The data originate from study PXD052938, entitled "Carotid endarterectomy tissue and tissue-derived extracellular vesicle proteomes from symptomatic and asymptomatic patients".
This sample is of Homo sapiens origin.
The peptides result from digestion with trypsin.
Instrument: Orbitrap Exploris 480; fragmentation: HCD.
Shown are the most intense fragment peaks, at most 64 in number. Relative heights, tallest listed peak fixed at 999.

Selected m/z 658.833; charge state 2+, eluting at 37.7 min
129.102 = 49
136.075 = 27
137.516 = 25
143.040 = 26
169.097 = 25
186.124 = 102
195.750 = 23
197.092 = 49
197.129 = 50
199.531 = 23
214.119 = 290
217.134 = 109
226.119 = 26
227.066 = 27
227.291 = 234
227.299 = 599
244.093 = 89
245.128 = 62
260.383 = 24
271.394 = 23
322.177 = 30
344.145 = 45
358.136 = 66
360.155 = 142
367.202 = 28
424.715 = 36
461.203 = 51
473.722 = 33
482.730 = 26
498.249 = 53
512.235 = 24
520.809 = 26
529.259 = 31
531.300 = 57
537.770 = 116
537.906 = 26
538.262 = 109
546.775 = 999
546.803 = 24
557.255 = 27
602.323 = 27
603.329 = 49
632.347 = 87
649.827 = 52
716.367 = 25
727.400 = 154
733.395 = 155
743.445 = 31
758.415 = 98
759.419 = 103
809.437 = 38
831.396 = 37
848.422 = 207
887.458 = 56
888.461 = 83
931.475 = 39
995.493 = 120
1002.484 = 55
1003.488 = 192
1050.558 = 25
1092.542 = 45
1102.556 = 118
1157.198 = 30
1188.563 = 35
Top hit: [Gln->pyro-Glu]-QIPFDTTNNRK 0.99
PTMs: cyclisation to pyroglutamate on the N-terminus
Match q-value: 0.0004
Neutral mass: 1315.651 Da
Order not shown by the fragments: Q1-I2, N8-K11
Assignments: 129.102: y1-H2O, 197.129: a2, 322.177: b3, 360.155: int PFD, 367.202: y6^2+, 424.715: y7^2+, 461.203: int PFDT, 498.249: y8^2+, 531.300: y4, 537.770: y9-H2O^2+, 538.262: y9-NH3^2+, 546.775: y9^2+, 632.347: y5, 649.827: p-H2O^2+, 716.367: y6-NH3, 733.395: y6, 831.396: y7-NH3, 848.422: y7, 995.493: y8, 1092.542: y9